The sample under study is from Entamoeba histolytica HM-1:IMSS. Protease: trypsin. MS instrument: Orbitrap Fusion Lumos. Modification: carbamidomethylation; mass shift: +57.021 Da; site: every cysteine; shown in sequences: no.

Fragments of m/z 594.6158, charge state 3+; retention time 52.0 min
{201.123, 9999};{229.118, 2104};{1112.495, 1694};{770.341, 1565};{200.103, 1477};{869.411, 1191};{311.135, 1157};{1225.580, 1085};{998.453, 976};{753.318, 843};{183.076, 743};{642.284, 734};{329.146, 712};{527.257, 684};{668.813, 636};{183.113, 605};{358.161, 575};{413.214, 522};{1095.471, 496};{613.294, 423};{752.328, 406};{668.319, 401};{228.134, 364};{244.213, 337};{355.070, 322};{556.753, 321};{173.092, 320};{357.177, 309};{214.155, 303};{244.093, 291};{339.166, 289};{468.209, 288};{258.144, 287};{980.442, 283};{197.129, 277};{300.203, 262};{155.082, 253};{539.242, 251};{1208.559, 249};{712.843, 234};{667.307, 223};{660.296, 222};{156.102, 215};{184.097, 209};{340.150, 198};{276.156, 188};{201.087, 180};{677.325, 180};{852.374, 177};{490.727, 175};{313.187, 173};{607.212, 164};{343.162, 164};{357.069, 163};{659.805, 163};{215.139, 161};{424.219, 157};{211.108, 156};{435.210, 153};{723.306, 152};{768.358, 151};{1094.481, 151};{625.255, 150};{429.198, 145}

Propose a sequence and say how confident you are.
{"DLEAQLNEVQDNHEK": "very high"}

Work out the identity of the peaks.
173.092 (internal EA-CO), 183.076 (internal EA-H2O), 200.103 (internal AQ), 201.087 (internal EA), 201.123 (a2), 211.108 (b2-H2O), 228.134 (internal LN), 229.118 (b2), 244.093 (internal NE), 258.144 (y2-H2O), 276.156 (y2), 311.135 (internal EAQ-H2O), 313.187 (internal AQL), 329.146 (internal EAQ), 339.166 (internal LNE-H2O), 340.150 (b3-H2O), 343.162 (internal NEV), 357.177 (internal LNE), 358.161 (b3), 413.214 (y3), 429.198 (b4), 435.210 (y7++), 490.727 (y8-H2O++), 527.257 (y4), 539.242 (b5-H2O), 556.753 (y9++), 613.294 (y10++), 625.255 (y5-NH3), 642.284 (y5), 668.319 (y11-H2O++), 668.813 (y11-NH3++), 677.325 (y11++), 712.843 (y12++), 752.328 (y6-H2O), 753.318 (y6-NH3), 768.358 (y13-H2O++), 770.341 (y6), 869.411 (y7), 980.442 (y8-H2O), 998.453 (y8), 1094.481 (y9-H2O), 1095.471 (y9-NH3), 1112.495 (y9), 1208.559 (y10-NH3), 1225.580 (y10)

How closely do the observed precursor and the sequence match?
Using the theoretical m/z of 594.6149, one obtains an error of +1.6 ppm.

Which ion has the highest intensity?
The ion observed at m/z 201.123 is a2. It represents the first 2 residues (DL), charge 1+, minus CO.